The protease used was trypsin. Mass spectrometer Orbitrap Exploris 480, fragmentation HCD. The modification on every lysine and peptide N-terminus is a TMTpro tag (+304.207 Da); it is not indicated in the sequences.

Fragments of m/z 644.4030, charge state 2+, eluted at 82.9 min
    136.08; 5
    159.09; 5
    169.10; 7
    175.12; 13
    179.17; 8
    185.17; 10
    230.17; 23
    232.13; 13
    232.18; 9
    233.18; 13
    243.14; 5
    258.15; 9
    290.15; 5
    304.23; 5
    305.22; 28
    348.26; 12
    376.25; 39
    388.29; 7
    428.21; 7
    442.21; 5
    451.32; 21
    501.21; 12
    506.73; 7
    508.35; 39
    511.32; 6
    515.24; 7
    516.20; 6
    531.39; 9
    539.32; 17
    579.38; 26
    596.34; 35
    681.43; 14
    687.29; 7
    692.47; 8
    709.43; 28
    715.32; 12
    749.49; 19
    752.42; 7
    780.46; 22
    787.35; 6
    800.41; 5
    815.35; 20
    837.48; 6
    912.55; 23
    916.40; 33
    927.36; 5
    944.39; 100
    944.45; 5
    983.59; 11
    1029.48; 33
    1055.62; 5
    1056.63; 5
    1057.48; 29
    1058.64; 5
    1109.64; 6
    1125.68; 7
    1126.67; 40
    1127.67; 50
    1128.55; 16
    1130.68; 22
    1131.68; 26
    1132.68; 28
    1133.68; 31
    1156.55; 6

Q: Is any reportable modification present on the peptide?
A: None.

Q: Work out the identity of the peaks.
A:
451.32 y1
508.35 y2
579.38 y3
692.47 y4
749.49 y5
912.55 y6
376.25 b1
539.32 b2
596.34 b3
709.43 b4
780.46 b5
837.48 b6
348.26 a1
511.32 a2
681.43 a4
136.08 immonium Y
305.22 intact tag

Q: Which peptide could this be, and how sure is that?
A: AYGLAGK, 99%

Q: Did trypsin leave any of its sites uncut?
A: Zero.

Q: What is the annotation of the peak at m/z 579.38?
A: Identity of m/z 579.38: y3 - the last 3 residues (AGK), charge 1+.

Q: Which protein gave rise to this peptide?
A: Sodium-coupled neutral amino acid symporter 2 (Slc38a2, Q8CFE6), residues 141 to 147.

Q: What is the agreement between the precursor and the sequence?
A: The calculated m/z equals 644.3995; accordingly, the error equals +5.5 ppm.